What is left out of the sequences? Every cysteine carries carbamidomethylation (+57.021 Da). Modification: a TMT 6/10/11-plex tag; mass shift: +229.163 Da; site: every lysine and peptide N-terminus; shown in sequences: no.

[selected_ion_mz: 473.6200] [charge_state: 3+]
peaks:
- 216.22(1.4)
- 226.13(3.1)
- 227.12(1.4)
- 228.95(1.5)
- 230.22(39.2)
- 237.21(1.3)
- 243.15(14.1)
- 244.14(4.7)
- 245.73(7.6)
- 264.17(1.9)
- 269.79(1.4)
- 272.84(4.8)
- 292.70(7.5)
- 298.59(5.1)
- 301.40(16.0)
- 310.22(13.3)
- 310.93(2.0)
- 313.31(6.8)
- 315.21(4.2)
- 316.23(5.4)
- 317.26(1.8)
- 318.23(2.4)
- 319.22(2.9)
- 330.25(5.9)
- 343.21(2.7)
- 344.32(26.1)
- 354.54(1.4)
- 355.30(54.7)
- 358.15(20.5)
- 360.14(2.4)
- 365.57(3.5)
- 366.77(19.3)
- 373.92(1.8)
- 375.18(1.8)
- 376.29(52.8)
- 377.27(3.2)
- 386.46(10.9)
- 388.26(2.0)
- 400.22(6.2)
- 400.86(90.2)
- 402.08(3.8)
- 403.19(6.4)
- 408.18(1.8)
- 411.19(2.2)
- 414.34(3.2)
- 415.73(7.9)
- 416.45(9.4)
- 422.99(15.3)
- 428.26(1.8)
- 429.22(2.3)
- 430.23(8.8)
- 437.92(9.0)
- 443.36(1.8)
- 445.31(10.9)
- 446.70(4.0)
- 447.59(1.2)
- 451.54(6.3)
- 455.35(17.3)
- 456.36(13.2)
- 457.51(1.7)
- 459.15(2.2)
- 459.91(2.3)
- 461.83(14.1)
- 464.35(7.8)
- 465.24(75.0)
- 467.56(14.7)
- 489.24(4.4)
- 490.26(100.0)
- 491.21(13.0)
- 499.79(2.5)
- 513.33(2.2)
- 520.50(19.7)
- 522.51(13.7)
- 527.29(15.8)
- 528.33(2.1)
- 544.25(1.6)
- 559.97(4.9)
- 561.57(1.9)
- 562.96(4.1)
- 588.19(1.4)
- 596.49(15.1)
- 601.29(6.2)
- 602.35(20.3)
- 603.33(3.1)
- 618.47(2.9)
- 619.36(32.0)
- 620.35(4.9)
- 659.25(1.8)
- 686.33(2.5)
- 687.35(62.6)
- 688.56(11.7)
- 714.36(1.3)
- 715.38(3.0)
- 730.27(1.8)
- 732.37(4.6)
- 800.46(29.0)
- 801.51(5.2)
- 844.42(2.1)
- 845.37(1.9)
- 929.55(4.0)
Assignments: 376.29 [y1+]; 490.26 [y2+]; 619.36 [y3+]; 310.22 [y3++]; 732.37 [y4+]; 366.77 [y4++]; 446.70 [y5++]; 343.21 [b1+]; 527.29 [b3+]; 687.35 [b4+]; 344.32 [b4++]; 800.46 [b5+]; 400.86 [b5++]; 929.55 [b6+]; 465.24 [b6++]; 522.51 [b7++]; 601.29 [y3-H2O+]; 602.35 [y3-NH3+]; 437.92 [y5-H2O++]; 315.21 [a1+]; 467.56 [precursor-H2O+++]; 377.27 [y1+ M+1]; 491.21 [y2+ M+1]; 528.33 [b3+ M+1]; 603.33 [y3-NH3+ M+1]; 620.35 [y3+ M+1]; 801.51 [b5+ M+1]
Peptide call: IIACLENK, probability 99%
Modifications: only the fixed ones
Elemental formula: C57[13C]8H113N13[15N]2O17S
Mass error: +0.9 ppm
Explained intensity: 57%
Backbone bonds with an ion: 6 of 7
Protein match: rRNA biogenesis protein RRP5 (RRP5, Q05022)
Protein positions: 392-399
Taxon: Saccharomyces cerevisiae
Order taken from the database: I2-A3

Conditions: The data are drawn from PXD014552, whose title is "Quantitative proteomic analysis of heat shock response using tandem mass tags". The sample was sourced from Saccharomyces cerevisiae. Expect fragment mass errors of up to 0.5 m/z.